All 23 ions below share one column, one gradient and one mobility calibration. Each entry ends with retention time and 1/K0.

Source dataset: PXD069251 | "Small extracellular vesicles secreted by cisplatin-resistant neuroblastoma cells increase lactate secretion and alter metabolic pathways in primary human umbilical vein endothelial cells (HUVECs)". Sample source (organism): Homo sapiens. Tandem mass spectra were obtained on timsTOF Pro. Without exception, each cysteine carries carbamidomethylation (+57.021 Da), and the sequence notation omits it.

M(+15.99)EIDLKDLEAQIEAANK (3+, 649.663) RT 42.9 min; 1/K0 = 0.851
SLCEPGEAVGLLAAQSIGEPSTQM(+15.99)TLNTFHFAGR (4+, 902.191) RT 49.8 min; 1/K0 = 1.126
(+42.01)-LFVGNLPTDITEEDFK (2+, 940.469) RT 56.2 min; 1/K0 = 1.120
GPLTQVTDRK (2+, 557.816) RT 12.7 min; 1/K0 = 0.889
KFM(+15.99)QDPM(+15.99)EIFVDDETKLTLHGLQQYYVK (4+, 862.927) RT 43.5 min; 1/K0 = 1.063
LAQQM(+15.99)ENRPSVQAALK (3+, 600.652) RT 16.3 min; 1/K0 = 0.855
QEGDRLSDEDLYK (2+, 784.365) RT 19.0 min; 1/K0 = 1.012
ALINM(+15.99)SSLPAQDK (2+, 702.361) RT 23.4 min; 1/K0 = 0.995
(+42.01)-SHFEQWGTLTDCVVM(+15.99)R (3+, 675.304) RT 39.4 min; 1/K0 = 0.930
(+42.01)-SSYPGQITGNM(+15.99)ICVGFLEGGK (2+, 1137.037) RT 45.5 min; 1/K0 = 1.215
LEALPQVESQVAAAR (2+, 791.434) RT 33.2 min; 1/K0 = 1.036
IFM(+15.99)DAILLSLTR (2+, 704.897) RT 50.3 min; 1/K0 = 0.983
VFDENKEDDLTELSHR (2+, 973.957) RT 23.2 min; 1/K0 = 1.133
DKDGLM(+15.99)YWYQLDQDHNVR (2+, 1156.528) RT 33.2 min; 1/K0 = 1.199
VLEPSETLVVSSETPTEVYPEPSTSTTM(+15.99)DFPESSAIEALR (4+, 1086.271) RT 50.3 min; 1/K0 = 1.241
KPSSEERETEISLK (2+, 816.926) RT 10.2 min; 1/K0 = 1.016
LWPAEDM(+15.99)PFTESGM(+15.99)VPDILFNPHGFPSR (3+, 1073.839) RT 52.1 min; 1/K0 = 1.048
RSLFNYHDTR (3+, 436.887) RT 13.8 min; 1/K0 = 0.768
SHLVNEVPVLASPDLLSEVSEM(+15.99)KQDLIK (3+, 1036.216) RT 46.6 min; 1/K0 = 1.070
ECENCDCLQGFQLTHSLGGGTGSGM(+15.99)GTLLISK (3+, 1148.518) RT 40.9 min; 1/K0 = 1.080
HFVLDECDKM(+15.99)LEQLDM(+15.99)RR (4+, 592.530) RT 27.2 min; 1/K0 = 0.849
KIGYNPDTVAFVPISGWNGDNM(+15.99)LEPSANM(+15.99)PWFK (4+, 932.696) RT 51.0 min; 1/K0 = 1.080
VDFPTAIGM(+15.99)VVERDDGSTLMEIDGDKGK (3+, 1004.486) RT 45.7 min; 1/K0 = 1.137